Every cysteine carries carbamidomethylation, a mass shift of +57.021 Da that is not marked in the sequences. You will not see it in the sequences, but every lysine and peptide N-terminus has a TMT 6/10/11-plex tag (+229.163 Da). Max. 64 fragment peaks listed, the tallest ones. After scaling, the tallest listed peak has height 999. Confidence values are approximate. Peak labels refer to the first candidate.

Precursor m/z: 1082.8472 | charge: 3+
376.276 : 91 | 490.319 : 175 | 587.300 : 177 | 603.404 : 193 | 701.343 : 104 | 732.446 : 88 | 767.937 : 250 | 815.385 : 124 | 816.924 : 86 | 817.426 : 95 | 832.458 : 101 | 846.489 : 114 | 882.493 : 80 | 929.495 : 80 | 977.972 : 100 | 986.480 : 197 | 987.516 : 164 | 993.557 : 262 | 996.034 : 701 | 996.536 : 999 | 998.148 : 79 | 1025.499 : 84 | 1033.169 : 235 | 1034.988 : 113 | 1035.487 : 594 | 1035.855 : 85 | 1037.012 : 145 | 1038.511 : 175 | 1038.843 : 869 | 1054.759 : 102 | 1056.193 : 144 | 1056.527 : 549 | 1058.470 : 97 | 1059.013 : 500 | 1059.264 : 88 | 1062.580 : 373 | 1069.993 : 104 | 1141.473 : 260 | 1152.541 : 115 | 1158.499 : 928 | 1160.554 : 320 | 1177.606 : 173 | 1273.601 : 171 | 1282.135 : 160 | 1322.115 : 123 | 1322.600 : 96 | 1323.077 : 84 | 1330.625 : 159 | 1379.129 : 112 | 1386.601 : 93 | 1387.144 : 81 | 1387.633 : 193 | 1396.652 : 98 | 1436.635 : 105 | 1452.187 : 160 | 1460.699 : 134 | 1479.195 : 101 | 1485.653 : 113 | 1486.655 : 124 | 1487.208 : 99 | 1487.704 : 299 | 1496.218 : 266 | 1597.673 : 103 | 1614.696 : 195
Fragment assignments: 376.276 y1 | 490.319 y2 | 603.404 y3 | 732.446 y4 | 846.489 y5 | 993.557 y6 | 1160.554 y7 | 816.924 y9^2+ | 1273.601 y17^2+ | 1330.625 y18^2+ | 587.300 b3 | 701.343 b4 | 815.385 b5 | 1158.499 b8 | 1485.653 b11 | 1614.696 b12 | 986.480 b13^2+ | 1062.580 y7-98 | 1177.606 y8-98 | 767.937 y9-98^2+ | 832.458 y10-98^2+ | 996.034 y13-98^2+ | 1322.115 y18-17^2+ | 1141.473 b8-17 | 1597.673 b12-17 | 977.972 b13-17^2+ | 1034.988 b14-18^2+ | 1035.487 b14-17^2+ | 1387.144 b20-98^2+ | 817.426 y9^2+ isotope | 996.536 y13-98^2+ isotope | 1486.655 b11 isotope
Possible sequences:
  NNENNNNDNNVEKDS(ph)FNEINK: 0.99
PTMs: phosphorylation on S15
Formula: C122[13C]12H212N36[15N]3O52P
Theoretical neutral mass: 3245.5195 Da
Precursor error: +0.1 ppm
Intensity explained: 57%
Bonds covered: 14 of 20
Protein match: Uncharacterized protein (PF3D7_1327300, A0A5K1K8E0)
Protein positions: 657-677
Organism: Plasmodium falciparum
Precursor neutral mass: 3245.520 Da

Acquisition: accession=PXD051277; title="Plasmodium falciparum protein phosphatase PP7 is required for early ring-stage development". Organism of origin: Plasmodium falciparum 3D7. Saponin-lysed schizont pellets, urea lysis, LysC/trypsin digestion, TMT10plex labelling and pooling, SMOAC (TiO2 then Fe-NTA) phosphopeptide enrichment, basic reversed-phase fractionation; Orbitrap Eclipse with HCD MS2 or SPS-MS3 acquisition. Experimental condition: strain: 3D7 DiCre PP7-HA:loxP; material: schizonts (saponin-lysed parasite pellet); medium: RPMI 1640 with Albumax II in human erythrocytes; extract: SMOAC phosphopeptide enrichment, basic reversed-phase fractionation; tmt channels: vehicle (DMSO) vs rapamycin-induced PP7 disruption, 5 each; fraction: fraction 4. Proteolysis was carried out with trypsin. Instrument: Orbitrap Eclipse, CID.